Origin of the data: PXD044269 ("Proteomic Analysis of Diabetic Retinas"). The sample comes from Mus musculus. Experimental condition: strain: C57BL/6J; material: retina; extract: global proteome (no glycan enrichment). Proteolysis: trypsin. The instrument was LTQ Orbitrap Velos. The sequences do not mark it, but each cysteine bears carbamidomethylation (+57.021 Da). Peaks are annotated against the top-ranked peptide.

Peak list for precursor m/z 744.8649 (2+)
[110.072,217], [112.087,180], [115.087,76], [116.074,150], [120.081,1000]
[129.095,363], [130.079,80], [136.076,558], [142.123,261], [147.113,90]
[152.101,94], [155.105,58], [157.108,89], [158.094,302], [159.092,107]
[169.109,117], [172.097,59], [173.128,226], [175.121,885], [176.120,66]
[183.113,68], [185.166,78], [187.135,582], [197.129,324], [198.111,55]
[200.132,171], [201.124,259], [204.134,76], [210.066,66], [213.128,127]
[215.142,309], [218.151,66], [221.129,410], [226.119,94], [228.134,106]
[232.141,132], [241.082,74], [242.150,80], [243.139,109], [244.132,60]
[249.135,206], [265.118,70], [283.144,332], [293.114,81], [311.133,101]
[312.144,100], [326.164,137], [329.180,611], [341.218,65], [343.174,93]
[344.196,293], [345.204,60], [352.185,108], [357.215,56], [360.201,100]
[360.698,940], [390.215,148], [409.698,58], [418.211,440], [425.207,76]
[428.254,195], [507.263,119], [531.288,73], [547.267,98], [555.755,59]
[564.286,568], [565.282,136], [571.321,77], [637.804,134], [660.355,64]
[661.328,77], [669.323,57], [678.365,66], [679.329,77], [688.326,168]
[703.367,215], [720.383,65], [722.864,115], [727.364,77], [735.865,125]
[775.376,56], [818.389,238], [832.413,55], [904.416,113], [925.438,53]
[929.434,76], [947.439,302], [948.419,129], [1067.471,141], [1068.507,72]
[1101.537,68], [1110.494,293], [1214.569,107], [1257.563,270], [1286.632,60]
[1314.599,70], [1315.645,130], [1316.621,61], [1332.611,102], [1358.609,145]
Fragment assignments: 175.121 [y1 +R] | 232.141 [y2 +G] | 360.201 [y3 +Q] | 507.263 [y4 +F] | 564.286 [y5 +G] | 720.383 [y6 +R] | 360.698 [y6++] | 418.211 [y7++ +D] | 637.804 [y10++ +FYE] | 688.326 [y11++ +T] | 215.142 [b2 +IT] | 925.438 [b7] | 1314.599 [b11] | 157.108 [y1-H2O] | 158.094 [y1-NH3] | 343.174 [y3-NH3] | 547.267 [y5-NH3] | 703.367 [y6-NH3] | 352.185 [y6-NH3++] | 818.389 [y7-NH3] | 409.698 [y7-NH3++] | 947.439 [y8-NH3] | 1110.494 [y9-NH3] | 555.755 [y9-NH3++] | 1257.563 [y10-NH3] | 1358.609 [y11-NH3] | 679.329 [y11-H2O++] | 197.129 [b2-H2O] | 344.196 [b3-H2O] | 735.865 [precursor-H2O++] | 265.118 [internal YE-CO] | 293.114 [internal YE] | 112.087 [Imm-R-NH3] | 120.081 [Imm-F] | 136.076 [Imm-Y]
Best hit: ITFYEDRGFQGR (confidence 0.99)
Mods: none | Formula: C67H97N19O20 | Error: -0.3 ppm | Share of listed intensity explained: 51% | Backbone bonds with an ion: 9 of 11 | Observed mass: 1487.715 Da